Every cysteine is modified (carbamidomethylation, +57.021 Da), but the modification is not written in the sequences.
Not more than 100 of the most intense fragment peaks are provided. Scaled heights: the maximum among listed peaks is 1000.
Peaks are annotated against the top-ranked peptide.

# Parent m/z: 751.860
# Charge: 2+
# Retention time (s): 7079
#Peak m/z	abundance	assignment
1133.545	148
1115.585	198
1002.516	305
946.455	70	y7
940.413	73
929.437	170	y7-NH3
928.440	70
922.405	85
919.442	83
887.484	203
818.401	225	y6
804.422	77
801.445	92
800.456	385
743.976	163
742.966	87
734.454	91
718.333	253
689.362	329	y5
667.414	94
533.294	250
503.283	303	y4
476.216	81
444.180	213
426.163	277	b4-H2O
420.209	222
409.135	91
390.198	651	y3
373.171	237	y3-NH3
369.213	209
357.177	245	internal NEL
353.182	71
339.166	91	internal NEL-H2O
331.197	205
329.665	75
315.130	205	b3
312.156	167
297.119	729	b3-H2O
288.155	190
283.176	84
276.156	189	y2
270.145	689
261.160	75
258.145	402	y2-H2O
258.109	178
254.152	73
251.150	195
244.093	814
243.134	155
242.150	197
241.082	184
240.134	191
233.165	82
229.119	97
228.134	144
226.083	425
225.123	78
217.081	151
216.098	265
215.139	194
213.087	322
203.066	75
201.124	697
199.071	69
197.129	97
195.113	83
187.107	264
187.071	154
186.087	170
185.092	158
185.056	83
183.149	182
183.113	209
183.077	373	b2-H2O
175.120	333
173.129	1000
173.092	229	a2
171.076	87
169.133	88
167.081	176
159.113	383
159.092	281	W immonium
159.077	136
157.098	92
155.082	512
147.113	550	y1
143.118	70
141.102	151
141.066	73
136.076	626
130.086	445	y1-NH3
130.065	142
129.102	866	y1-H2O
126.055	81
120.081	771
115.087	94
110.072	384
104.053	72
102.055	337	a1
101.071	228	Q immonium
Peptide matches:
  EANELQQ[+0.9840]WINEK (prob. 95%)
Monoisotopic mass: 1501.7049 Da; Protein: Spectrin alpha chain, non-erythrocytic 1 (SPTAN1, Q13813); Position in protein: 1099-1110; Taxon: Homo sapiens; Observed mass: 1501.705 Da; Stretches of unproven order: E1-N3, E4-L5

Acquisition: Origin (species): Homo sapiens. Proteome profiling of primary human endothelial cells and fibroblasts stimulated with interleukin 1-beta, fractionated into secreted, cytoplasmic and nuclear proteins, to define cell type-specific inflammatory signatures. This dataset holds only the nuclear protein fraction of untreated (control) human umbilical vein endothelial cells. The sample: strain: primary human umbilical vein endothelial cells (HUVEC); material: cells; extract: nuclear protein fraction; treatment: untreated control; method: Q Exactive, data-dependent label-free. Protease used: trypsin. For these spectra the fragmentation method was HCD.